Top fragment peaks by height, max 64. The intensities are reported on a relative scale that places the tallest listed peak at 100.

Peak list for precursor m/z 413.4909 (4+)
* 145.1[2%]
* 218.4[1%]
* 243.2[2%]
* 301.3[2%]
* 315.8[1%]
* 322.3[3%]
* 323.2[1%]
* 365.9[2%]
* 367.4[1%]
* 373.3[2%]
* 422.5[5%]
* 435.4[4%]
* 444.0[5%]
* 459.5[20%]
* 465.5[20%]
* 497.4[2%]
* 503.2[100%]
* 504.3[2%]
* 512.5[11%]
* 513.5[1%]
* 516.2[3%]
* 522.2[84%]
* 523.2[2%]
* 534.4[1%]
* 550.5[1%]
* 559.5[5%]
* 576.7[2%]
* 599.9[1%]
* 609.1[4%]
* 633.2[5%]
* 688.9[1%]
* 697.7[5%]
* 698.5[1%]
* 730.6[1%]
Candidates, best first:
- SGLELQHRPVVLFR (0.99)
Monoisotopic mass: 1649.9366 Da; Bond coverage: 8 of 13; Precursor neutral mass: 1649.934 Da
Explained peaks: y2 = 322.3, y3 = 435.4, y8++ = 512.5, y10++ = 633.2, y10+++ = 422.5, y11++ = 697.7, y11+++ = 465.5, y12+++ = 503.2, y13+++ = 522.2, b2 = 145.1, b10++ = 559.5, b11++ = 609.1, y11-H2O+++ = 459.5

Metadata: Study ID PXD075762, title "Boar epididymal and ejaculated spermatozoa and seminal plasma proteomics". The sample comes from Sus scrofa domesticus. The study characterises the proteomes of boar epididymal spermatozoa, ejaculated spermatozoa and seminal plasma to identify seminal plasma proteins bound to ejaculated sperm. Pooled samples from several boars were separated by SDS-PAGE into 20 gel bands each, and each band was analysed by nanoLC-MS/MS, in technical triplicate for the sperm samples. Sample details: strain: Pietrain; material: ejaculated spermatozoa; health: mature fertile; fraction: gel band 3; extract: SDS extraction, SDS-PAGE in-gel tryptic digest. The peptides result from digestion with trypsin. Instrument and fragmentation method: LTQ Orbitrap Velos, CID. The fragment scans are low resolution (about ±0.5 m/z).